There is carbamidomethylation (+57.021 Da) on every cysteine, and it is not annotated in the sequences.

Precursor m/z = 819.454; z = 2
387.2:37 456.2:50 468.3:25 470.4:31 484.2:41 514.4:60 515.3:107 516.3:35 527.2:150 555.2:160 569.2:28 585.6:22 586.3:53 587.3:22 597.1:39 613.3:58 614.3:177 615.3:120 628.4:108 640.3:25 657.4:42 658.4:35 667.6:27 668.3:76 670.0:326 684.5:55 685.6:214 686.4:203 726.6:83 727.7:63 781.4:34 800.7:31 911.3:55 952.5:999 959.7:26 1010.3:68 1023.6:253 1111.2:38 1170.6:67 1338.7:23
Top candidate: ADLPAFAPGAVTGPVVR
ID confidence: 0.99
Could also be: none close
Modifications: none
Molecular formula: C75H120N20O21
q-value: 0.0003
Matched peaks:
  470.4 y4
  527.2 y5
  628.4 y6
  952.5 y10
  1023.6 y11
  1170.6 y12
  1338.7 y14
  670.0 y14++
  726.6 y15++
  468.3 b5
  615.3 b6
  686.4 b7
  911.3 b10
  781.4 y8-NH3
  668.3 b7-H2O

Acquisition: Source species: Oryza sativa. Conditions of this sample: material: undifferentiated cultured cells; extract: tryptic digest. Digestion was done with trypsin. What were the spectra measured on? LTQ Orbitrap. The fragment scans are low resolution (about ±0.5 m/z).